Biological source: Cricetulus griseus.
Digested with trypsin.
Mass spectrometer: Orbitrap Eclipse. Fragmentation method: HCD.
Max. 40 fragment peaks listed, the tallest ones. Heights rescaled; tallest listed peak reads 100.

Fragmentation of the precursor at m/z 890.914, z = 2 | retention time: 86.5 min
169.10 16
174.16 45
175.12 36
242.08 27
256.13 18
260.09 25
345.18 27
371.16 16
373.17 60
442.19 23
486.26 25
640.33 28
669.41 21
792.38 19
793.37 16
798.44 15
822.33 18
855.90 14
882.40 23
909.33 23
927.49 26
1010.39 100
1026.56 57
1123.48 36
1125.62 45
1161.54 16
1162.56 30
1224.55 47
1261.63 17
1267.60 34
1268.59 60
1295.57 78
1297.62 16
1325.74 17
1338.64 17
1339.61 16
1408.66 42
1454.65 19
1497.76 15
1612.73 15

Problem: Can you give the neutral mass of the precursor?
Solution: From (m/z − 1.00728) × 2 we get 1779.813 Da.

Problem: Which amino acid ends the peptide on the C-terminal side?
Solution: Arginine, R.

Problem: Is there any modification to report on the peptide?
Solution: None to report.

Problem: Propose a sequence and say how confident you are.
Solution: DSGIIATITSSSENDDR - 99%

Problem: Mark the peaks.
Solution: 175.12 y1; 242.08 b3-18; 260.09 b3; 345.18 a4; 373.17 b4; 486.26 b5; 640.33 b7-18; 822.33 y7; 882.40 prec-17(2+); 1010.39 y9; 1123.48 y10; 1224.55 y11; 1295.57 y12; 1408.66 y13

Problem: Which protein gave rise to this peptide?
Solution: Protein TANC2 (Tanc1, G3H8L1), residues 222 to 238.

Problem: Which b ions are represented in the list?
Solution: b3, b4 and b5.